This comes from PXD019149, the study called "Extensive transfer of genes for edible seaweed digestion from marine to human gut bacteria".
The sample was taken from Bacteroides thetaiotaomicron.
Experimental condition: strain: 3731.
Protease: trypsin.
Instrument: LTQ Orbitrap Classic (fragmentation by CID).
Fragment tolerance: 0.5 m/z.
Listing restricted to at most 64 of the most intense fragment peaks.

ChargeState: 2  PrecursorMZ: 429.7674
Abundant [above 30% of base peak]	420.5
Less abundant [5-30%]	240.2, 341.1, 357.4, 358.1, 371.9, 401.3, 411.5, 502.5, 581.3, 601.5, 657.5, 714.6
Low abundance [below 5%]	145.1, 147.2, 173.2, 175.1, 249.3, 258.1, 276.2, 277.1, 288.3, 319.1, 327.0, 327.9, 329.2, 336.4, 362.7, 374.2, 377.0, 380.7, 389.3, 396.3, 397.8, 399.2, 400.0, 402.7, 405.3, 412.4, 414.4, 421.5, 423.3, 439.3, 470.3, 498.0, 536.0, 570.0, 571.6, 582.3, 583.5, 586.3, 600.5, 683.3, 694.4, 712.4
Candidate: GSIVIIEK (confidence 0.99)
Precursor error: -2.3 ppm; Bond coverage: 7 of 7; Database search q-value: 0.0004; Organism: Bacteroides thetaiotaomicron; Residues the ladder does not order: none
What each peak is: 145.1 [b2] | 240.2 [b3-H2O] | 276.2 [y2] | 357.4 [b4] | 358.1 [y6^2] | 389.3 [y3] | 401.3 [y7^2] | 420.5 [precursor-H2O^2] | 470.3 [b5] | 502.5 [y4] | 601.5 [y5] | 712.4 [b7] | 714.6 [y6]